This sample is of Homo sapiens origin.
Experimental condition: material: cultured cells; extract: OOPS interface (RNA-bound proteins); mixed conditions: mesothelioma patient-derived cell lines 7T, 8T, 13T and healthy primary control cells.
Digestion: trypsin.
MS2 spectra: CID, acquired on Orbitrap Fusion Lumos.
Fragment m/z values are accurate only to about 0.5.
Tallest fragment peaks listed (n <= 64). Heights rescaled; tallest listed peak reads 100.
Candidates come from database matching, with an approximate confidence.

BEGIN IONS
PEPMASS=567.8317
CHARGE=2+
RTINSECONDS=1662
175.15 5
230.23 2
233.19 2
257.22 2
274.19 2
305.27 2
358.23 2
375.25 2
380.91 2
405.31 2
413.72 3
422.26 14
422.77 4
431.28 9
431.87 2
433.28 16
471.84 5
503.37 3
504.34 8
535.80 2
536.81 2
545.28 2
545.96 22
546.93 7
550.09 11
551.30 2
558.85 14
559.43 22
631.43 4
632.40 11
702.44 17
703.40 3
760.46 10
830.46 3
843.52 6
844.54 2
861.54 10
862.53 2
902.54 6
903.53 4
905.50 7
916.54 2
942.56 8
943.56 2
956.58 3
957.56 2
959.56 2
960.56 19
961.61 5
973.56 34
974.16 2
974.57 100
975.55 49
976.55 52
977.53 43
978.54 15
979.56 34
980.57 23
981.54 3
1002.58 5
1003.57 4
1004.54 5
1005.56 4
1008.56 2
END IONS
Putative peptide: [+304.2071]-QAQQTVR - very strong, 99%
Modified residues: a TMTpro tag on the N-terminus
Molecular formula: C41[13C]7H84N14[15N]2O15
Calculated mass: 1133.6478 Da
Share of listed intensity explained: 22%
Bond coverage: 6 of 6
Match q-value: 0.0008
Marked peaks:
| m/z | ion |
|---|---|
| 175.15 | y1 +R |
| 274.19 | y2 +V |
| 375.25 | y3 +T |
| 503.37 | y4 +Q |
| 631.43 | y5 +Q |
| 702.44 | y6 +A |
| 433.28 | b1 +[+304.2071]-Q |
| 504.34 | b2 +A |
| 632.40 | b3 +Q |
| 760.46 | b4 +Q |
| 861.54 | b5 +T |
| 960.56 | b6 +V |
| 257.22 | y2-NH3 |
| 358.23 | y3-NH3 |
| 843.52 | b5-H2O |
| 942.56 | b6-H2O |
| 405.31 | a1 |
| 558.85 | precursor-H2O(2+) |
| 703.40 | y6 isotope |
| 862.53 | b5 isotope |
| 961.61 | b6 isotope |